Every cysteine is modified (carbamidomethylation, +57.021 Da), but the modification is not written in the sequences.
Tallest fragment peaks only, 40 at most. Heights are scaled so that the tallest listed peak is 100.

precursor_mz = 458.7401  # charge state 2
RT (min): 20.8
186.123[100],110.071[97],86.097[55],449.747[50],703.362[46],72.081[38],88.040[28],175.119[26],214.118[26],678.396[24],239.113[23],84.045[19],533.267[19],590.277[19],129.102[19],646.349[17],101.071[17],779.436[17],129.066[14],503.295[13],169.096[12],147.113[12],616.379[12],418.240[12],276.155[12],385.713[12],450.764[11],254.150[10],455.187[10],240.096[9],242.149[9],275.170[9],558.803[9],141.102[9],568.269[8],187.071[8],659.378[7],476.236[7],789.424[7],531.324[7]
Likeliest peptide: NVLNAEEK
Confidence: 0.99
Mods: none
Elemental formula: C38H65N11O15
Theoretical neutral mass: 915.4662 Da
Precursor error: -0.6 ppm
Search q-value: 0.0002
From protein: Catalase (A0A7M7QCG1)
Location: 551-558
Neutral mass: 915.466 Da
Order not fixed by the main ion series: N1-V2, A5-E6
Interpreted peaks:
186.123[100] a(2),110.071[97] n/a,86.097[55] imm L/I,449.747[50] n/a,703.362[46] y(6),72.081[38] imm V,88.040[28] n/a,175.119[26] n/a,214.118[26] b(2),678.396[24] n/a,239.113[23] n/a,84.045[19] imm E-H2O,533.267[19] n/a,590.277[19] y(5),129.102[19] y(1)-H2O,646.349[17] n/a,101.071[17] n/a,779.436[17] n/a,129.066[14] n/a,503.295[13] n/a,169.096[12] n/a,147.113[12] y(1),616.379[12] n/a,418.240[12] n/a,276.155[12] y(2),385.713[12] n/a,450.764[11] n/a,254.150[10] n/a,455.187[10] n/a,240.096[9] n/a,242.149[9] n/a,275.170[9] n/a,558.803[9] n/a,141.102[9] n/a,568.269[8] n/a,187.071[8] n/a,659.378[7] n/a,476.236[7] y(4),789.424[7] n/a,531.324[7] n/a

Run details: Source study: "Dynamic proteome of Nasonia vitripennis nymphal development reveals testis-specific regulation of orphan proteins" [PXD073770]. The origin of the sample is Nasonia vitripennis. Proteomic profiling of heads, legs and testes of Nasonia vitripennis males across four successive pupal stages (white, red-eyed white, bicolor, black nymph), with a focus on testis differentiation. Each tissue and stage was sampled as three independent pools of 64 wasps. The protein sample was treated with trypsin for digestion. Analysis was carried out on Q Exactive HF.